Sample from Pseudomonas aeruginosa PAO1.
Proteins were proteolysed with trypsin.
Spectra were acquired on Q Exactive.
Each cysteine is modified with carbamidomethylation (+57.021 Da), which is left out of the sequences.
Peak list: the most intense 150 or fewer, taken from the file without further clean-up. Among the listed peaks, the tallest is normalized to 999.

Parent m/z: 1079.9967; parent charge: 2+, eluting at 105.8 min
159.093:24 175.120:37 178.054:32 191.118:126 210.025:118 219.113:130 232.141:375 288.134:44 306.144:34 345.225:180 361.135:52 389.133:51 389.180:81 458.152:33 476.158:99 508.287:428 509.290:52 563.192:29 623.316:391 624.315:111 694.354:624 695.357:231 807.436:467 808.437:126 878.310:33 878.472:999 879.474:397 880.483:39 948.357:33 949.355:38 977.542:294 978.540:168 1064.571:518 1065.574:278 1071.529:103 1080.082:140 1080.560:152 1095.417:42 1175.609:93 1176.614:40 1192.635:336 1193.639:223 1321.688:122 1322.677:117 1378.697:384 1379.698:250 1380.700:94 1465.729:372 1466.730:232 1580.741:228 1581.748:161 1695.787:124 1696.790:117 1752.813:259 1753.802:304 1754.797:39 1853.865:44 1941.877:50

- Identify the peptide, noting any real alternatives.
  FASTGDDSGEQSVALADYIGR
How sure: confident
Alternatives: -

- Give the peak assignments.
    175.120 y1
  191.118 a2
  219.113 b2
  232.141 y2
  288.134 b3-H2O
  306.144 b3
  345.225 y3
  361.135 int(STGD)
  389.133 int(TGDD)
  389.180 b4-H2O
  508.287 y4
  509.290 y4 13C
  623.316 y5
  624.315 y5 13C
  694.354 y6
  695.357 y6 13C
  807.436 y7
  808.437 y7 13C
  878.472 y8
  879.474 y8 13C
  880.483 y8 13C2
  949.355 b10-H2O
  977.542 y9
  978.540 y9 13C
  1064.571 y10
  1065.574 y10 13C
  1095.417 b11
  1175.609 y11-NH3
  1176.614 y11-NH3 13C
  1192.635 y11
  1193.639 y11 13C
  1321.688 y12
  1378.697 y13
  1379.698 y13 13C
  1380.700 y13 13C2
  1465.729 y14
  1466.730 y14 13C
  1580.741 y15
  1581.748 y15 13C
  1695.787 y16
  1696.790 y16 13C
  1752.813 y17
  1753.802 y17 13C
  1754.797 y17 13C2
  1853.865 y18

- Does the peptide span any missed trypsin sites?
  No missed cleavages.

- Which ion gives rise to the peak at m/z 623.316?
  m/z 623.316 represents y5, namely the last 5 residues (DYIGR), charge 1+.